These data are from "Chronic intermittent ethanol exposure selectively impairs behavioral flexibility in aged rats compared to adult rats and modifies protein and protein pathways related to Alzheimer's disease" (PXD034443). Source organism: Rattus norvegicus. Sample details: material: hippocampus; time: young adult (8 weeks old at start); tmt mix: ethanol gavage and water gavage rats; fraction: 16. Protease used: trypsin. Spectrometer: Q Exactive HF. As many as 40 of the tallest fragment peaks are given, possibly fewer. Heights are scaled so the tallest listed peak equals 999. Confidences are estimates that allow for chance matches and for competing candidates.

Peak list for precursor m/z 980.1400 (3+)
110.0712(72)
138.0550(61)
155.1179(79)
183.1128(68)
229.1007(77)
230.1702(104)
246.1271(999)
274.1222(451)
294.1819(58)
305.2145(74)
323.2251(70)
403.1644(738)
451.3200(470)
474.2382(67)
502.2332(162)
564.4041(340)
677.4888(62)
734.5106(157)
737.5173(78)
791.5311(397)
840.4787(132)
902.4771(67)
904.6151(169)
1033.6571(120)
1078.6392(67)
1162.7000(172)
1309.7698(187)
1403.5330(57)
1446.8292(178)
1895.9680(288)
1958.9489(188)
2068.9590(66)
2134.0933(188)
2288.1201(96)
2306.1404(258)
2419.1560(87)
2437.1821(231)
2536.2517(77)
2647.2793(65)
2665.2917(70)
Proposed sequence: C(cam)IEVMGDGC(cam)LNNEHFEELGGILK(tmtpro)
Posterior probability: 99%
Close rivals: none found
Modifications: carbamidomethylation on C1, carbamidomethylation on C9 and a TMTpro tag on K23 | Formula: C119[13C]7H201N31[15N]2O41S3 | Calculated monoisotopic mass: 2937.3995 Da | Mass error: -0.5 ppm | Matched intensity: 81% | Bond coverage: 16 of 22 | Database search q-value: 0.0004
Peak annotations:
110.0712(72) [H immonium]
138.0550(61) [?]
155.1179(79) [?]
183.1128(68) [?]
229.1007(77) [?]
230.1702(104) [?]
246.1271(999) [a2]
274.1222(451) [b2]
294.1819(58) [?]
305.2145(74) [tag ion]
323.2251(70) [?]
403.1644(738) [b3]
451.3200(470) [y1]
474.2382(67) [a4]
502.2332(162) [b4]
564.4041(340) [y2]
677.4888(62) [y3]
734.5106(157) [y4]
737.5173(78) [?]
791.5311(397) [y5]
840.4787(132) [?]
902.4771(67) [y13^2]
904.6151(169) [y6]
1033.6571(120) [y7]
1078.6392(67) [?]
1162.7000(172) [y8]
1309.7698(187) [y9]
1403.5330(57) [?]
1446.8292(178) [y10]
1895.9680(288) [?]
1958.9489(188) [?]
2068.9590(66) [?]
2134.0933(188) [y16]
2288.1201(96) [y18-18]
2306.1404(258) [y18]
2419.1560(87) [y19-18]
2437.1821(231) [y19]
2536.2517(77) [y20]
2647.2793(65) [y21-18]
2665.2917(70) [y21]